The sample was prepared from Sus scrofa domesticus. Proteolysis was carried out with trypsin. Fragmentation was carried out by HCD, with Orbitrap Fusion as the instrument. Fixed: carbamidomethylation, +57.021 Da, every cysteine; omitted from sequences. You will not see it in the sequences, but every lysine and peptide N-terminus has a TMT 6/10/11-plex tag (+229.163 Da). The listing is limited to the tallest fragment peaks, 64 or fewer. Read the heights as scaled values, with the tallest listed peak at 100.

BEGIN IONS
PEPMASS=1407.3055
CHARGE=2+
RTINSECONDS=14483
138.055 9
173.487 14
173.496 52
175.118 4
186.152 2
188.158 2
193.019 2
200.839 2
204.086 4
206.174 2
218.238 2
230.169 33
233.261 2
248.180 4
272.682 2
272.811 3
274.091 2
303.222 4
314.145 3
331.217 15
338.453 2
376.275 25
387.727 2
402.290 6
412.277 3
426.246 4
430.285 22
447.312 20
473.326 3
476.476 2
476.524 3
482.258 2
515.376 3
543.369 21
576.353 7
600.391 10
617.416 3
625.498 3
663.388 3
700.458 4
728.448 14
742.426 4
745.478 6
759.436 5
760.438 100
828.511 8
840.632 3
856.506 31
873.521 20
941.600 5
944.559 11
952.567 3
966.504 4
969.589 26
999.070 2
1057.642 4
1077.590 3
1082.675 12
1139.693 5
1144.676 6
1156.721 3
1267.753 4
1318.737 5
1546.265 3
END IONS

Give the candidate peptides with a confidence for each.
TVLGQQILGQLDSSSLALPSEAK
Estimated confidence: firm, 99%

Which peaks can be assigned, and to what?
230.169: intact tag; 303.222: a1; 314.145: int(GQQ); 331.217: b1; 376.275: y1; 402.290: a2; 412.277: b2-H2O; 430.285: b2; 447.312: y2; 515.376: a3; 543.369: b3; 576.353: y3; 600.391: b4; 663.388: y4; 700.458: a5; 728.448: b5; 742.426: y5-H2O; 760.438: y5; 828.511: a6; 856.506: b6; 873.521: y6; 941.600: a7; 944.559: y7; 952.567: b7-NH3; 969.589: b7; 1057.642: y8; 1082.675: b8; 1139.693: b9; 1144.676: y9; 1267.753: b10; 1318.737: y11